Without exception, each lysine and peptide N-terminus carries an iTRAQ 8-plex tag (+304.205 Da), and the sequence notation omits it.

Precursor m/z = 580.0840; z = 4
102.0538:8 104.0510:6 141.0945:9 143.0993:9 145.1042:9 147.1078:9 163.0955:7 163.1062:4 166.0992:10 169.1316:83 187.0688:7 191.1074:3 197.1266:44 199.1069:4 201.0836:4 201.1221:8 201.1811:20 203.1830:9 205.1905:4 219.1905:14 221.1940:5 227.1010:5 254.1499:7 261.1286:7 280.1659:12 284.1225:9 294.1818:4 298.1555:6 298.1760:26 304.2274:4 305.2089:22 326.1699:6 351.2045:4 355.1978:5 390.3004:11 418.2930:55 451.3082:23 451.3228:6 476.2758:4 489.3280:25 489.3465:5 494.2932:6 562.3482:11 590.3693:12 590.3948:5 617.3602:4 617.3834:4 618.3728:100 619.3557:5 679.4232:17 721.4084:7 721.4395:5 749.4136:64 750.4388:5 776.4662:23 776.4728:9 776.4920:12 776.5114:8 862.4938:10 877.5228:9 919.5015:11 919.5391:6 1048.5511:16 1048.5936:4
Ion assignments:
- y1 +K, 451.32
- y3 +VE, 679.42
- y4 +P, 776.47
- y5 +T, 877.52
- b1 +I, 418.29
- b2 +A, 489.33
- b3 +E, 618.37
- b4 +M, 749.41
- b5 +L, 862.49
- b6 +G, 919.50
- b7 +E, 1048.55
- y2-H2O, 562.35
- a1, 390.30
- a3, 590.37
- int PVT-H2O, 280.17
- int GEP, 284.12
- int PVT, 298.18
- int EPV, 326.17
- int PVPVT, 494.29
- imm(E), 102.05
- imm(M), 104.05
- cleaved tag, 305.21
ID: IAEMLGEPVPVTPVEK
Confidence: near certain, 99%
Calculated monoisotopic mass: 2316.3224 Da
Error: -6.7 ppm
Explained intensity: 51%
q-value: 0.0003
From protein: DNA double-strand break repair Rad50 ATPase (TEU_11660, A0A097QWT9)
Protein positions: 282-297
Measured neutral mass: 2316.307 Da
Order taken from the database: P8-V11, V14-E15

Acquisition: Organism: Thermococcus eurythermalis. Sample conditions: strain: A501; material: cells; medium: Thermococcales rich medium; genome: CP008887-CP008888. Digest: trypsin. Instrument of acquisition: TripleTOF 5600.